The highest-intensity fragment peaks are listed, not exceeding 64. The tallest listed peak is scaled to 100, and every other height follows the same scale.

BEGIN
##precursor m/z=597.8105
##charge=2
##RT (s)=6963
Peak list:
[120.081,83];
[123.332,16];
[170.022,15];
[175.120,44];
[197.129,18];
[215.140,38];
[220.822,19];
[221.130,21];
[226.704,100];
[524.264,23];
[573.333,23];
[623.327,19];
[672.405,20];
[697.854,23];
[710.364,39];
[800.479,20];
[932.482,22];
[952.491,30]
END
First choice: ELEISVYWR
Conf.: almost certain, 99%
Modifications: none; Elemental formula: C56H83N13O16; Calculated monoisotopic mass: 1193.6081 Da; Mass error: -1.4 ppm; Bonds covered: 5 of 8; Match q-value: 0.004; Protein: Serine/threonine-protein kinase N2 (PKN2, Q16513); Protein's organism: Homo sapiens; Measured neutral mass: 1193.606 Da
What each peak is:
y1: 175.12
a2: 215.14
y3: 524.26
y4: 623.33
y5: 710.36
y7: 952.49

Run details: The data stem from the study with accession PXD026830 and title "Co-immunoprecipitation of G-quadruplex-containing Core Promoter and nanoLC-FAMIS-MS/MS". Organism(s): Homo sapiens. The study asks how G-quadruplex structures in core promoter DNA influence transcription by identifying nuclear proteins that bind a biotin-labeled G4-forming core promoter DNA. Pull-downs with HEK293T nuclear extract were done with or without the G4-stabilizing ligand TMPyP4 (20 µM). Sample details: strain: HEK293T; material: nuclear extract; extract: pull-down with biotinylated G4-containing core promoter DNA; treatment: TMPyP4; dose: 20 µM. The peptides result from digestion with trypsin. Instrument and fragmentation method: Orbitrap Exploris 480, HCD.